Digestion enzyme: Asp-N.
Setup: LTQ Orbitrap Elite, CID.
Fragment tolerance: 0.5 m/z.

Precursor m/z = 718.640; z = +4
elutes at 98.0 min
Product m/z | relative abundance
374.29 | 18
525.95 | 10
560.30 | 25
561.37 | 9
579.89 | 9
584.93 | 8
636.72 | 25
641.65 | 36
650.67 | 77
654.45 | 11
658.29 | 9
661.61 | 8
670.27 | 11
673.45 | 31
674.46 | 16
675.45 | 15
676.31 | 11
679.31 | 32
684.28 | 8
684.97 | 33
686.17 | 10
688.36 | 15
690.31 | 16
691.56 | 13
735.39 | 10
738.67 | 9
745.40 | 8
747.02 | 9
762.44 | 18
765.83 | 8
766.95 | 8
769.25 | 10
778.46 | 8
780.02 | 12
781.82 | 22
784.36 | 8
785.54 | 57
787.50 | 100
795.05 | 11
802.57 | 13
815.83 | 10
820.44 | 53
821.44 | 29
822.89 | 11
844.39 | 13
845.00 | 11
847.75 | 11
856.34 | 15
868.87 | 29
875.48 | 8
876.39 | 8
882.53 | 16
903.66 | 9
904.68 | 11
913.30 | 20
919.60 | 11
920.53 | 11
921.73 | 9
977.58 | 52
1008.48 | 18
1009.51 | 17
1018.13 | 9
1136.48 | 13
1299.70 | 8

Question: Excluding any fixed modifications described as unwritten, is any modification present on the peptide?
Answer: No modifications to list.

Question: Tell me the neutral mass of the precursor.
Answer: In daltons, 2870.531, from (m/z − 1.00728) × 4.

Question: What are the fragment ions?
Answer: 374.29 is y4, 560.30 is y6, 673.45 is y7, 820.44 is y8, 919.60 is y9, 738.67 is y14²⁺, 844.39 is y22³⁺, 1008.48 is b8, 1136.48 is b9, 1299.70 is b10, 650.67 is b10²⁺, 684.97 is b17³⁺, 561.37 is y6+i, 674.46 is y7+i, 821.44 is y8+i

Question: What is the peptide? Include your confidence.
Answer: DLLARYFEKYPENANKVFLSVKGGL
ID confidence: 0.99
Other possibilities: none

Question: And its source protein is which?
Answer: Pyridoxal reductase (plr1, O14295), residues 62 to 86.